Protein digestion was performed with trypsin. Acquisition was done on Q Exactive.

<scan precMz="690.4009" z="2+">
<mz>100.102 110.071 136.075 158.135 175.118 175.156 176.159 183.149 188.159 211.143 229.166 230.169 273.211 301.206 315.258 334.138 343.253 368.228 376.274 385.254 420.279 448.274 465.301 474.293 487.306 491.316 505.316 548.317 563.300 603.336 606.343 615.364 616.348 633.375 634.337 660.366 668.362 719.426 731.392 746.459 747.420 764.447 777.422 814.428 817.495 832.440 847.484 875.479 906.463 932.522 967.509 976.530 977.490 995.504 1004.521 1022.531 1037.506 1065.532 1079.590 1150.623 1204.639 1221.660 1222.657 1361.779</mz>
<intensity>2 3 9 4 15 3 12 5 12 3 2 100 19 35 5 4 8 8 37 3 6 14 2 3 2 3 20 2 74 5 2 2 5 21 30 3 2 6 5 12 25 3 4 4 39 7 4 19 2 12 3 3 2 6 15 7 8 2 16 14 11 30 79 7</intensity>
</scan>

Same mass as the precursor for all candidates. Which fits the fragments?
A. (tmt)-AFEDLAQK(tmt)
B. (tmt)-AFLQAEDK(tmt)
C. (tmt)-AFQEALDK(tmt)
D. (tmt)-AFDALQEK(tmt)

D
Matching b and y ions: 6 for A, 6 for B, 6 for C and 14 for D.

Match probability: 0.99
Peak labels:
230.17	intact tag
273.21	a1
301.21	b1
334.14	int. FDA
376.27	y1
420.28	a2
448.27	b2
487.31	y2-18
505.32	y2
563.30	b3
606.34	a4
615.36	y3-18
616.35	y3-17
633.38	y3
634.34	b4
719.43	a5
746.46	y4
747.42	b5
817.50	y5
847.48	a6
875.48	b6
932.52	y6
976.53	a7
1004.52	b7
1079.59	y7